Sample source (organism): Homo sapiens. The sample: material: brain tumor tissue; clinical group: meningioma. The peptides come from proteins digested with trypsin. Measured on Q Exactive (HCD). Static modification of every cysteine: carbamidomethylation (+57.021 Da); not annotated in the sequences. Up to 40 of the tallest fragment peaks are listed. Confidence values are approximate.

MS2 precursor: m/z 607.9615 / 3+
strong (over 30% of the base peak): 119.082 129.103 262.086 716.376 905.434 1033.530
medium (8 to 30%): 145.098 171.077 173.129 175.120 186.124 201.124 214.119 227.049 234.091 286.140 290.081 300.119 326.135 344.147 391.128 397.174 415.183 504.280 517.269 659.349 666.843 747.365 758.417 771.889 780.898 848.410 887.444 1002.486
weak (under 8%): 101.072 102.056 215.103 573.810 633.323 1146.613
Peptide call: TCEVDALKGTNESLER - confident, 99%
Calculated monoisotopic mass: 1820.8574 Da; Precursor error: +2.9 ppm; Backbone bonds with an ion: 11 of 15; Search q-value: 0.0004; Protein match: Vimentin (VIM, P08670); Protein's organism: Homo sapiens; Cleavage: one end was not made by the enzyme; Residues whose order the peaks leave open: T1-C2, D5-A6, S13-E15
Identified fragments: 905.43: y8, 262.09: b2, 1033.53: y9, 716.38: y13^2+, 517.27: y9^2+, 186.12: int. KG, 780.90: y14^2+, 666.84: y12^2+, 175.12: y1, 286.14: int. VDA, 504.28: y4, 391.13: b3, 771.89: y14-H2O^2+, 290.08: int. CE, 173.13: int. SL-CO, 234.09: a2, 326.14: int. EVD-H2O, 848.41: y7, 747.37: y6, 415.18: int. EVDA, 201.12: int. SL, 344.15: int. EVD, 102.06: imm E, 573.81: y10^2+, 1146.61: y10, 633.32: y5, 215.10: int. VD